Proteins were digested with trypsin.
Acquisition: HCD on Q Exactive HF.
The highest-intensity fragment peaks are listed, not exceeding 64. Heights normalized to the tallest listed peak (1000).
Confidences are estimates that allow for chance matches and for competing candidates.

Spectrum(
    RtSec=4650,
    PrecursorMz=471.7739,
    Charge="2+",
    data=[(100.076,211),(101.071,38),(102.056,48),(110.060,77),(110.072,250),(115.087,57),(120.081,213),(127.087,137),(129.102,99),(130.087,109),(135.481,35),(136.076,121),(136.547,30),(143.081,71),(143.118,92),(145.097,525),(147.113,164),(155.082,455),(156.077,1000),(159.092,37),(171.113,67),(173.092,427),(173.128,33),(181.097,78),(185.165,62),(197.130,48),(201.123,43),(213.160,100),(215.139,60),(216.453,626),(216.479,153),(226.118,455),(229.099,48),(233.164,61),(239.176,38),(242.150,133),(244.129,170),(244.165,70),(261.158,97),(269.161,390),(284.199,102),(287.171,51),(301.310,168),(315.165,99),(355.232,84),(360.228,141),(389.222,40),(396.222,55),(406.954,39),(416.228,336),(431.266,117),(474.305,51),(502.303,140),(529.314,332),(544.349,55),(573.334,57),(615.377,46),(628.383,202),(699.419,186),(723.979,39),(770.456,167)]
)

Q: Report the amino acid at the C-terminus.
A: Histidine, H.

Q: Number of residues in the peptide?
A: Residue count: 9.

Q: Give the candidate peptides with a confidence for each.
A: ATAAVIFLH (confidence 99%)

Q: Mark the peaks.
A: immonium H (110.072); internal AA-CO (115.087); immonium F (120.081); internal AA (143.081); internal AV-CO (143.118); a(2) (145.097); b(2)-H2O (155.082); y(1) (156.077); internal AV (171.113); b(2) (173.092); internal VI-CO (185.165); internal VI (213.160); b(3)-H2O (226.118); internal IF-CO (233.164); internal AAV (242.150); b(3) (244.129); internal IF (261.158); y(2) (269.161); internal AVI (284.199); a(4) (287.171); b(4) (315.165); internal AAVI (355.232); internal VIF (360.228); b(5)-H2O (396.222); y(3) (416.228); internal AVIF (431.266); y(4) (529.314); y(5) (628.383); y(6) (699.419); y(7) (770.456)